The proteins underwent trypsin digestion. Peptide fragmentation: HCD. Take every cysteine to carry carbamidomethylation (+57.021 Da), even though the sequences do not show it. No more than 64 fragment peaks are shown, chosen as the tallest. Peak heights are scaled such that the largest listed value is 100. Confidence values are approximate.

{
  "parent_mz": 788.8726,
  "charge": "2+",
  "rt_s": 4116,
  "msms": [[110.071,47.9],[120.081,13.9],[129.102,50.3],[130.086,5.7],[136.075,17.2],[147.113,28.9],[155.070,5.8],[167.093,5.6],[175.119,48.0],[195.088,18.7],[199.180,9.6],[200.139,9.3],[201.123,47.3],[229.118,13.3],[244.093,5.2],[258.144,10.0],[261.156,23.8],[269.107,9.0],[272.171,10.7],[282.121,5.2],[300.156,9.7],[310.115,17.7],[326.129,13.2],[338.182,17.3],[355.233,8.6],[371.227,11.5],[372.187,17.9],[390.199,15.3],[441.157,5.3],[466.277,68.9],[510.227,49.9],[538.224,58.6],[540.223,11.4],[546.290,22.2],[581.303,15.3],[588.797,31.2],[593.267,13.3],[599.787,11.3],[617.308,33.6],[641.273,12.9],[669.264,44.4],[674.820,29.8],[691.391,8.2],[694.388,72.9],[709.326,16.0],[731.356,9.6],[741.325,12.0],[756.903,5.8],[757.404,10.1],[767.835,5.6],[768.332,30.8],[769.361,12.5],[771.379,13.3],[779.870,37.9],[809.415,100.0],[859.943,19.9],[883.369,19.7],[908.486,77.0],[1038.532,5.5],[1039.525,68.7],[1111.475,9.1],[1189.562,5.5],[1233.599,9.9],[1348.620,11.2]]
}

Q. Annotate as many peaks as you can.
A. 175.119 = y1 +R, 338.182 = y2 +Y, 466.277 = y3 +K, 581.303 = y4 +D, 694.388 = y5 +L, 809.415 = y6 +N(+0.98), 908.486 = y7 +V, 1039.525 = y8 +M, 588.797 = y9++ +H, 1233.599 = y10 +G, 617.308 = y10++, 1348.620 = y11 +D, 674.820 = y11++, 731.356 = y12++ +I, 229.118 = b2 +DI, 538.224 = b5 +DGH, 669.264 = b6 +M, 768.332 = b7 +V, 883.369 = b8 +N(+0.98), 1111.475 = b10 +LD, 326.129 = b3-H2O, 201.123 = a2, 510.227 = a5, 641.273 = a6, 779.870 = p-H2O++, 167.093 = int. GH-CO, 195.088 = int. GH, 269.107 = int. HM, 310.115 = int. DGH, 441.157 = int. DGHM, 110.071 = imm(H), 136.075 = imm(Y)

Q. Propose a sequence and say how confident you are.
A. DIDGHMVN(+0.98)LDKYR - very strong, 99%